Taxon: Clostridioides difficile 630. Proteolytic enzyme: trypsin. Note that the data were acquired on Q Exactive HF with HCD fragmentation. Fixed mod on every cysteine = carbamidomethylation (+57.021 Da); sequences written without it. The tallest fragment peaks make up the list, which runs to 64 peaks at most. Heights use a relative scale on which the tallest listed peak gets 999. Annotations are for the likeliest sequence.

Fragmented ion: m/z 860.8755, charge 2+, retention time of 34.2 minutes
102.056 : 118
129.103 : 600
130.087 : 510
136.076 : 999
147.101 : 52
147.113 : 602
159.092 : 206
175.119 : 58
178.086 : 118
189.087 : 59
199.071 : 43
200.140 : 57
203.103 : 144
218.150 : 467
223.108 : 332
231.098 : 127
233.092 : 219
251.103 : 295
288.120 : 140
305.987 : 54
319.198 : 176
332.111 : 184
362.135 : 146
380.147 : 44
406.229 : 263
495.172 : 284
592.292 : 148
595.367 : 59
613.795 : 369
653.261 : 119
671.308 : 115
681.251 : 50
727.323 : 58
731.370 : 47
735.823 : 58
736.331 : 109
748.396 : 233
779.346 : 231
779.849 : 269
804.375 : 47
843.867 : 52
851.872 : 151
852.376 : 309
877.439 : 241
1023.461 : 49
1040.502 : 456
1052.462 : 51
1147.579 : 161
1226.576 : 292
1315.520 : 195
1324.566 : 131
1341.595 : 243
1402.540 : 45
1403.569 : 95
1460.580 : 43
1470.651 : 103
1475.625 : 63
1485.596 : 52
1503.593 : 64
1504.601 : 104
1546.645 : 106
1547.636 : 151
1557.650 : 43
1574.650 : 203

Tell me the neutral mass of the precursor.
Subtract 1.00728 from the m/z and multiply the result by 2: 1719.736 Da.

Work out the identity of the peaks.
102.06 -> imm. E; 129.10 -> y(1)-H2O; 130.09 -> y(1)-NH3; 136.08 -> imm. Y; 147.11 -> y(1); 159.09 -> imm. W; 189.09 -> int(ST); 200.14 -> y(2)-H2O; 218.15 -> y(2); 223.11 -> a(2); 233.09 -> b(2)-H2O; 251.10 -> b(2); 319.20 -> y(3); 332.11 -> int(SED); 362.14 -> b(3)-H2O; 380.15 -> b(3); 406.23 -> y(4); 495.17 -> b(4); 592.29 -> y(6); 613.80 -> y(10)(2+); 653.26 -> a(5); 671.31 -> y(11)(2+); 681.25 -> b(5); 731.37 -> y(7)-NH3; 735.82 -> y(12)(2+); 748.40 -> y(7); 779.35 -> y(13)(2+); 779.85 -> y(13)(2+)+i; 851.87 -> parent-H2O(2+); 877.44 -> y(8); 1040.50 -> y(9); 1226.58 -> y(10); 1315.52 -> b(10); 1470.65 -> y(12); 1485.60 -> b(12)-H2O; 1503.59 -> b(12); 1504.60 -> b(12)+i; 1546.65 -> a(13); 1547.64 -> a(13)+i; 1574.65 -> b(13)

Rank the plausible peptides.
1) YSEDWYERGESTAK (99%)

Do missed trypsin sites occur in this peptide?
1, namely after R8.